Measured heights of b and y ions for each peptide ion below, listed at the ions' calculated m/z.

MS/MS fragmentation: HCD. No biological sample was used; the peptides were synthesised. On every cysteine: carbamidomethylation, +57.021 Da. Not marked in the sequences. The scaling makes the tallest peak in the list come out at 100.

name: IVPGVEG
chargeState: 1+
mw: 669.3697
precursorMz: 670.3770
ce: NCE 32
mz: [205.082, 213.160, 304.150, 361.172, 367.234, 458.225, 557.293]
height: [4, 2, 5, 3, 2, 100, 2]
assignment: ["y2+", "b2+", "y3+", "y4+", "b4+", "y5+", "y6+"]

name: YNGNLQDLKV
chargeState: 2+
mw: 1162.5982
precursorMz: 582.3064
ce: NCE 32
mz: [118.086, 246.181, 278.114, 335.135, 359.265, 449.178, 474.292, 562.262, 602.351, 715.435, 805.348, 829.478, 886.499, 1000.542]
height: [16, 79, 49, 12, 34, 6, 36, 13, 32, 33, 5, 22, 100, 65]
assignment: ["y1+", "y2+", "b2+", "b3+", "y3+", "b4+", "y4+", "b5+", "y5+", "y6+", "b7+", "y7+", "y8+", "y9+"]

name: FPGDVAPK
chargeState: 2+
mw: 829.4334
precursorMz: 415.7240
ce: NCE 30
mz: [147.113, 244.166, 245.128, 315.203, 342.190, 414.271, 417.177, 529.298, 586.320, 683.372]
height: [6, 38, 4, 9, 100, 10, 2, 4, 36, 28]
assignment: ["y1+", "y2+", "b2+", "y3+", "y7++", "y4+", "b4+", "y5+", "y6+", "y7+"]

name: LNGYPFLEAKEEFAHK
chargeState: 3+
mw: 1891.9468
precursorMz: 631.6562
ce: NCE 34
mz: [147.113, 228.134, 284.172, 285.156, 355.209, 444.732, 480.251, 502.277, 544.772, 601.314, 631.320, 631.824, 674.848, 723.375, 760.362, 804.906, 805.398, 833.417, 888.457, 890.439, 959.495, 1088.537, 1201.621, 1348.690, 1445.742]
height: [11, 23, 19, 23, 6, 1, 2, 9, 3, 19, 34, 4, 15, 100, 18, 8, 6, 12, 17, 5, 24, 29, 21, 8, 15]
assignment: ["y1+", "b2+", "y2+", "b3+", "y3+", "y7++", "y8++", "y4+", "y9++", "y10++", "y5+", "b11++", "y11++", "y12++", "y6+", "y13++", "b14++", "y14++", "y7+", "y15++", "y8+", "y9+", "y10+", "y11+", "y12+"]

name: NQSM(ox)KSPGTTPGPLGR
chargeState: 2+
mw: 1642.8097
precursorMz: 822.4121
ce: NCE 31
mz: [175.119, 232.140, 243.109, 330.141, 442.277, 476.764, 477.176, 499.299, 584.328, 596.352, 605.271, 657.845, 692.303, 697.399, 701.361, 765.391, 798.447, 855.468, 952.521, 1039.553, 1167.648, 1314.683, 1401.715]
height: [6, 2, 21, 6, 3, 2, 4, 3, 3, 28, 3, 4, 12, 11, 9, 3, 3, 8, 100, 60, 19, 3, 5]
assignment: ["y1+", "y2+", "b2+", "b3+", "y4+", "y10++", "b4+", "y5+", "y12++", "y6+", "b5+", "y13++", "b6+", "y7+", "y14++", "y15++", "y8+", "y9+", "y10+", "y11+", "y12+", "y13+", "y14+"]